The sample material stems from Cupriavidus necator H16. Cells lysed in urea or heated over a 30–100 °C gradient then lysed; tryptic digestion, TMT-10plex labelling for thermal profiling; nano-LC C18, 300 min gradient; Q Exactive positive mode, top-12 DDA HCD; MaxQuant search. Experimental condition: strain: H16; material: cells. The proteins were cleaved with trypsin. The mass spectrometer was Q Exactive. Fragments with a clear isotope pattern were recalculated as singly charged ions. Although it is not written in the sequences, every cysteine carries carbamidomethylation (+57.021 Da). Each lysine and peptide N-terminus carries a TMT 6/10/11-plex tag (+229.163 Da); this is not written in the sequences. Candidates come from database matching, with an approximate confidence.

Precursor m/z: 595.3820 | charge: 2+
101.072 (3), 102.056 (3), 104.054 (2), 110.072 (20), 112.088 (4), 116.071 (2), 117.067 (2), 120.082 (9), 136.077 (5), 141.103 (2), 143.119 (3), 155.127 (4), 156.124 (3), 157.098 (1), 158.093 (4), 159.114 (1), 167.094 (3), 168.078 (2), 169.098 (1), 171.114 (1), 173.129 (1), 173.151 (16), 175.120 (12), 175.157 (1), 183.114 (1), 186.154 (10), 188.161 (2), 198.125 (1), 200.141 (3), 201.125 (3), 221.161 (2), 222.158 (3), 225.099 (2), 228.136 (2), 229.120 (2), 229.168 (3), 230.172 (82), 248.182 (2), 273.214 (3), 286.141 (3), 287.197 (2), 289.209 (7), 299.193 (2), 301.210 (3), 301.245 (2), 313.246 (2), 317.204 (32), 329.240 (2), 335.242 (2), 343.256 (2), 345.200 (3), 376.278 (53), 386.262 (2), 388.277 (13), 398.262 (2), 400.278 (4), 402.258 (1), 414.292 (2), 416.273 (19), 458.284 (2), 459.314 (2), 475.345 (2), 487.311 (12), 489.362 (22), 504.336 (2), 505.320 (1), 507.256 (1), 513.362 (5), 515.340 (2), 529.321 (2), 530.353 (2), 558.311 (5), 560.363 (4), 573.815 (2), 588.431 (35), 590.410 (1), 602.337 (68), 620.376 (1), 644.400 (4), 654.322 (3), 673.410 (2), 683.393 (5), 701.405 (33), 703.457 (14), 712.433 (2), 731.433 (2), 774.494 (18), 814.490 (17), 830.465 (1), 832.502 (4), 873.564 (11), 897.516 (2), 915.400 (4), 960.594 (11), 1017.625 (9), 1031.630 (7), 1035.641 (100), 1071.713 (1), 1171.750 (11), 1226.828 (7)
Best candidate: SVADVIK (99%)
Molecular formula: C48[13C]8H98N10[15N]2O15
Calculated mass: 1188.7484 Da
Error: +0.9 ppm
Bonds covered: 6 of 6
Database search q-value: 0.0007
From protein: Sulfur oxidation protein (SoxY) (soxY, Q0K5U4)
Position in protein: 41-47
Order not shown by the fragments: none
Labelled peaks: {"143.119": "internal-VA-CO", "171.114": "internal-VA", "230.172": "intact tag", "286.141": "internal-VAD", "289.209": "a1", "317.204": "b1", "376.278": "y1", "388.277": "a2", "398.262": "b2-H2O", "416.273": "b2", "459.314": "a3", "487.311": "b3", "489.362": "y2", "588.431": "y3", "602.337": "b4", "673.410": "a5", "683.393": "b5-H2O", "701.405": "b5", "703.457": "y4", "774.494": "y5", "814.490": "b6", "873.564": "y6"}